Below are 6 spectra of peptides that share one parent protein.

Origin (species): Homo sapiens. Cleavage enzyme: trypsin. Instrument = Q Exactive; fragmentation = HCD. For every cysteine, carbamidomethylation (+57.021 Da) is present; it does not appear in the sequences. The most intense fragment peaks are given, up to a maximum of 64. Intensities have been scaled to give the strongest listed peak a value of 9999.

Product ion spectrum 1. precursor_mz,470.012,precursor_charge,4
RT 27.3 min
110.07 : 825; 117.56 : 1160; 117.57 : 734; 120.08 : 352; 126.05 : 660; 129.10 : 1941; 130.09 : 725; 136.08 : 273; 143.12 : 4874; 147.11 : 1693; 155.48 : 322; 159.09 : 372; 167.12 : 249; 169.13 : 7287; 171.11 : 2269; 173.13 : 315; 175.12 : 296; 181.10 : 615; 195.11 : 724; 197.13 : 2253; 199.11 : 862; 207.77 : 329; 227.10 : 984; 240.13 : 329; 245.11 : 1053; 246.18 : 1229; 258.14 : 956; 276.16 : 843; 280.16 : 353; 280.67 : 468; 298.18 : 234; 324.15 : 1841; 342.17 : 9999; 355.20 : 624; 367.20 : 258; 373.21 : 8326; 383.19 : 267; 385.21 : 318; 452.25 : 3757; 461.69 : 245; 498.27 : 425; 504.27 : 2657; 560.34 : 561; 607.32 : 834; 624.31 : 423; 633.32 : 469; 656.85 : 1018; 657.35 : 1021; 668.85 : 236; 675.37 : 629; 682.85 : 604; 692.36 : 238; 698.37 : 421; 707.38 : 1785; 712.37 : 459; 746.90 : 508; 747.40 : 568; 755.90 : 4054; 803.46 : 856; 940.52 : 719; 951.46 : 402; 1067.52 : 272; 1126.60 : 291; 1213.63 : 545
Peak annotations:
147.11  y1 +K
246.18  y2 +V
560.34  y5 +GKE
280.67  y5^2+
675.37  y6 +D
803.46  y7 +K
940.52  y8 +H
1126.60  y9 +W
1213.63  y10 +S
607.32  y10^2+
656.85  y11^2+ +V
707.38  y12^2+ +T
755.90  y13^2+ +P
504.27  y13^3+
452.25  y16^4+ +VPV
171.11  b2 +AV
129.10  y1-H2O
130.09  y1-NH3
657.35  y6-H2O
698.37  y12-H2O^2+
746.90  y13-H2O^2+
143.12  a2
280.16  internal VPT-H2O
298.18  internal VPT
385.21  internal PTVS
110.07  immonium H
159.09  immonium W
747.40  y13-H2O^2+ M+1
Putative peptide: AVPVPTVSWHKDGKEVK
Match confidence: firm, 99%

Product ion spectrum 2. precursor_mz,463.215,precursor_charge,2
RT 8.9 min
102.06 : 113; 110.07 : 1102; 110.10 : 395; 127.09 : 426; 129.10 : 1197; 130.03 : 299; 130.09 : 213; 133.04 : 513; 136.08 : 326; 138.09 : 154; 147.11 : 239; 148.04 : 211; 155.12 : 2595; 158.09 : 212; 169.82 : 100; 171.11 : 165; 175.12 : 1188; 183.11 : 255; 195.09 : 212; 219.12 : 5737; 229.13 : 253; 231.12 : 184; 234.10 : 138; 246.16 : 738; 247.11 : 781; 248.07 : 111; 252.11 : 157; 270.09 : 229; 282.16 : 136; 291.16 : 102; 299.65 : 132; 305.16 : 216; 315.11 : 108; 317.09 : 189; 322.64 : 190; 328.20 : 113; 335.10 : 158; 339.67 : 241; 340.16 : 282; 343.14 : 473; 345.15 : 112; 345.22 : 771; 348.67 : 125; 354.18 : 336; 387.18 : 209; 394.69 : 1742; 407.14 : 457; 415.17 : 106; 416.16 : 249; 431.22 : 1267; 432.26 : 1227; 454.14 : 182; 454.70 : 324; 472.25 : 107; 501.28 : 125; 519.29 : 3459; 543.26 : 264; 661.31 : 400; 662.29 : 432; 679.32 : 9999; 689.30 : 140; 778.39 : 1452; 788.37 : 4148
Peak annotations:
175.12  y1 +R
246.16  y2 +A
345.22  y3 +V
432.26  y4 +S
519.29  y5 +S
679.32  y6 +C
340.16  y6^2+
778.39  y7 +V
247.11  b2 +M[Oxidation]V
407.14  b3 +C
158.09  y1-NH3
229.13  y2-NH3
328.20  y3-NH3
501.28  y5-H2O
661.31  y6-H2O
662.29  y6-NH3
183.11  b2-CH4SO
343.14  b3-CH4SO
219.12  a2
431.22  precursor-CH4SO^2+
454.70  precursor-NH3^2+
171.11  internal VA
248.07  internal CS
317.09  internal CSS-H2O
335.10  internal CSS
133.04  immonium C(cam)
Putative peptide: M[Oxidation]VCSSVAR
Match confidence: firm, 99%

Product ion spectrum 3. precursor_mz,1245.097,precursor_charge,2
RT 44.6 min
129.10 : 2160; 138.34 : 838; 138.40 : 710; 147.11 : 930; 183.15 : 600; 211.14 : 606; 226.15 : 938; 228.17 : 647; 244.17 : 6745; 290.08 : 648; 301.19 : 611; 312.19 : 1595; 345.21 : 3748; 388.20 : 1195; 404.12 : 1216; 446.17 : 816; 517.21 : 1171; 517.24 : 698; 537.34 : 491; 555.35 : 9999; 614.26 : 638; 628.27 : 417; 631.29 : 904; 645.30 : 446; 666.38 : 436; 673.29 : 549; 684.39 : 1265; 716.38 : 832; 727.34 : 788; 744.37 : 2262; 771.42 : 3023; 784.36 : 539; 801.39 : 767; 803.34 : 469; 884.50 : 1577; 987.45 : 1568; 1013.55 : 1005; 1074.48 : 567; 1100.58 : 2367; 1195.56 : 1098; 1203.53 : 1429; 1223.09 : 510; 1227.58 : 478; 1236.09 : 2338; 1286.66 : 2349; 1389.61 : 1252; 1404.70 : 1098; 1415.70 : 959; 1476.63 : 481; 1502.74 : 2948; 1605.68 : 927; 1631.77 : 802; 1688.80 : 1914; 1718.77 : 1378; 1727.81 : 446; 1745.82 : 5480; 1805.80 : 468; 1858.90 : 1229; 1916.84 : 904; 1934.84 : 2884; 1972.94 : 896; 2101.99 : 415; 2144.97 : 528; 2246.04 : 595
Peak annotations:
147.11  y1 +K
244.17  y2 +P
345.21  y3 +T
555.35  y5 +PI
684.39  y6 +E
771.42  y7 +S
884.50  y8 +I
1013.55  y9 +E
1100.58  y10 +S
1286.66  y11 +W
1415.70  y12 +E
1502.74  y13 +S
1631.77  y14 +E
1688.80  y15 +G
1745.82  y16 +G
1858.90  y17 +L
1972.94  y18 +N
2101.99  y19 +E
1195.56  y21^2+ +KC
228.17  b2 +VK
388.20  b3 +C
517.24  b4 +E
631.29  b5 +N
744.37  b6 +L
801.39  b7 +G
987.45  b9 +GE
1074.48  b10 +S
1203.53  b11 +E
1389.61  b12 +W
1476.63  b13 +S
1605.68  b14 +E
803.34  b14^2+
1718.77  b15 +I
1805.80  b16 +S
1934.84  b17 +E
2144.97  b19 +PI
2246.04  b20 +T
129.10  y1-H2O
226.15  y2-H2O
537.34  y5-H2O
666.38  y6-H2O
1727.81  y16-H2O
211.14  b2-NH3
614.26  b5-NH3
727.34  b6-NH3
784.36  b7-NH3
1916.84  b17-H2O
716.38  a6
1236.09  precursor-H2O^2+
290.08  internal CE
312.19  internal PIT
404.12  internal CEN
517.21  internal CENL
Putative peptide: VKCENLGGESEWSEISEPITPK
Match confidence: firm, 99%

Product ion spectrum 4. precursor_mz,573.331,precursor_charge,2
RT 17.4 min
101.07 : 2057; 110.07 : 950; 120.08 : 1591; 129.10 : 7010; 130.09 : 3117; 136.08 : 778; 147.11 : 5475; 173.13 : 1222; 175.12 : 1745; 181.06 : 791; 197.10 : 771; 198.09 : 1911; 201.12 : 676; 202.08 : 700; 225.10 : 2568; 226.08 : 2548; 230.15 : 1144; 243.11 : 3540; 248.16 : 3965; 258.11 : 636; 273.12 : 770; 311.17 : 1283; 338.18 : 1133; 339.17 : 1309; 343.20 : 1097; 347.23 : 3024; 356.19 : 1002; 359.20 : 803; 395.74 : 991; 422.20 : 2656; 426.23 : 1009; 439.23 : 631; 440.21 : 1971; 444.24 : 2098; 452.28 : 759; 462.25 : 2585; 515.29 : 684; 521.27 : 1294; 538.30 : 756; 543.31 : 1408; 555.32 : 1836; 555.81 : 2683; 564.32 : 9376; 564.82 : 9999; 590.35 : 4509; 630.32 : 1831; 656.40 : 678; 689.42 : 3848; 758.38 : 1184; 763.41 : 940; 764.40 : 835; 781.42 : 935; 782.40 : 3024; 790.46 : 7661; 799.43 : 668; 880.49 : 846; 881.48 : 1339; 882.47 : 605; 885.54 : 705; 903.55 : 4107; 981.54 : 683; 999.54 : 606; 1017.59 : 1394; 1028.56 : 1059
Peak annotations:
147.11  y1 +K
248.16  y2 +T
347.23  y3 +V
462.25  y4 +D
590.35  y5 +K
689.42  y6 +V
790.46  y7 +T
395.74  y7^2+
903.55  y8 +L
452.28  y8^2+
1017.59  y9 +N
243.11  b2 +QN
356.19  b3 +L
799.43  b7
999.54  b9 +VT
129.10  y1-H2O
130.09  y1-NH3
230.15  y2-H2O
444.24  y4-H2O
885.54  y8-H2O
225.10  b2-H2O
226.08  b2-NH3
338.18  b3-H2O
339.17  b3-NH3
439.23  b4-H2O
440.21  b4-NH3
538.30  b5-H2O
781.42  b7-H2O
782.40  b7-NH3
880.49  b8-H2O
881.48  b8-NH3
981.54  b9-H2O
101.07  a1
564.32  precursor-H2O^2+
564.82  precursor-NH3^2+
173.13  internal TV-CO
201.12  internal TV
343.20  internal VKD
Putative peptide: QNLTVKDVTK
Match confidence: firm, 99%

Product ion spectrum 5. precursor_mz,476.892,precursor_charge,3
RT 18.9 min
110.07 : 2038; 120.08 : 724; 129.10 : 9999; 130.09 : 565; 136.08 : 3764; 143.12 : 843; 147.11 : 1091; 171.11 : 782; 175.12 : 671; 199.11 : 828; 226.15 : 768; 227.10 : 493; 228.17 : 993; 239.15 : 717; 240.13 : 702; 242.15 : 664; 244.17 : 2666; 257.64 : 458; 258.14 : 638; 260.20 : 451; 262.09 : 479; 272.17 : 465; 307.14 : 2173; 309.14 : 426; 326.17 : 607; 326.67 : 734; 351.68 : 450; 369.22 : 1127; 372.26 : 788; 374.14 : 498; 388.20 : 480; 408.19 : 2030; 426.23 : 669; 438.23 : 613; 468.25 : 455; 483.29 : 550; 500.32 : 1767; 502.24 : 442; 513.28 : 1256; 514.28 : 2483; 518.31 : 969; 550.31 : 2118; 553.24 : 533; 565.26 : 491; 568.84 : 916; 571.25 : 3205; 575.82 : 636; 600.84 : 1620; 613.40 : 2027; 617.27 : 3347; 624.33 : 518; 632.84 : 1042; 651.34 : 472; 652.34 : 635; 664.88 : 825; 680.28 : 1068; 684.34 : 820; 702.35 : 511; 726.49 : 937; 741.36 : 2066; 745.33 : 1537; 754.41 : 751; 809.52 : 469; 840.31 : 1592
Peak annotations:
147.11  y1 +K
307.14  y2 +C
408.19  y3 +T
571.25  y4 +Y
684.34  y5 +L
741.36  y6 +G
388.20  b4
502.24  b5 +N
617.27  b6 +D
309.14  b6^2+
745.33  b8 +AG
129.10  y1-H2O
130.09  y1-NH3
553.24  y4-H2O
239.15  b3-H2O
240.13  b3-NH3
120.08  b3-H2O^2+
242.15  internal AGL
136.08  immonium Y
Putative peptide: KAGMNDAGLYTCK
Match confidence: firm, 99%

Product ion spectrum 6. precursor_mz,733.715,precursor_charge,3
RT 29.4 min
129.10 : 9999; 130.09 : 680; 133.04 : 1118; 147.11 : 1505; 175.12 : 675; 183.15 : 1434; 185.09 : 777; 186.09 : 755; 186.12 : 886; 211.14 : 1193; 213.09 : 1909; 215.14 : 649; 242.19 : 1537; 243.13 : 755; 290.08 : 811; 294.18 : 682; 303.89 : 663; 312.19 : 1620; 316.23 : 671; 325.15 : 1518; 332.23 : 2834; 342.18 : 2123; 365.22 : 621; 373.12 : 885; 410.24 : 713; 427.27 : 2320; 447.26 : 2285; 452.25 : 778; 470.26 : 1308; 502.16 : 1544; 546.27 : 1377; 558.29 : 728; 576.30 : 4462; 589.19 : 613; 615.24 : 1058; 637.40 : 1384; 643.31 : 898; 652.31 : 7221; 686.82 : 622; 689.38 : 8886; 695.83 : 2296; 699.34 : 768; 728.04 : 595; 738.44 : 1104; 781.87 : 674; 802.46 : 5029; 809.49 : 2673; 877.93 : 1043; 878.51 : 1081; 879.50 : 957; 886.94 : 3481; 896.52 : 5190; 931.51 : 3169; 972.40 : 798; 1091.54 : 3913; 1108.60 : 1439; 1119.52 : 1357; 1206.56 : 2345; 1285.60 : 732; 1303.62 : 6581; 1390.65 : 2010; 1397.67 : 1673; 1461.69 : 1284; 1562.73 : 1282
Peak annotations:
147.11  y1 +K
332.23  y3 +GK
447.26  y4 +D
576.30  y5 +E
689.38  y6 +I
802.46  y7 +I
931.51  y8 +E
1091.54  y9 +C
546.27  y9^2+
1206.56  y10 +D
1303.62  y11 +P
652.31  y11^2+
1390.65  y12 +S
695.83  y12^2+
1461.69  y13 +A
1562.73  y14 +T
781.87  y14^2+
886.94  y16^2+ +PL
242.19  b2 +LK
427.27  b4 +GQ
637.40  b6 +PL
738.44  b7 +T
809.49  b8 +A
896.52  b9 +S
1108.60  b11 +PD
1397.67  b13 +CE
699.34  b13^2+
129.10  y1-H2O
130.09  y1-NH3
558.29  y5-H2O
1285.60  y11-H2O
643.31  y11-H2O^2+
686.82  y12-H2O^2+
877.93  y16-H2O^2+
410.24  b4-NH3
878.51  b9-H2O
728.04  precursor-NH3^3+
183.15  internal PL-CO
185.09  internal SP
186.09  internal GQ
186.12  internal KG
211.14  internal PL
213.09  internal PD
215.14  internal LT
243.13  internal EI
290.08  internal CE
294.18  internal PLT-H2O
312.19  internal PLT
373.12  internal PDC
470.26  internal PLTAS
502.16  internal PDCE
615.24  internal PDCEI
133.04  immonium C(cam)
Putative peptide: LKGQPLTASPDCEIIEDGKK
Match confidence: firm, 99%

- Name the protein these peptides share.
  Titin (TTN, Q8WZ42).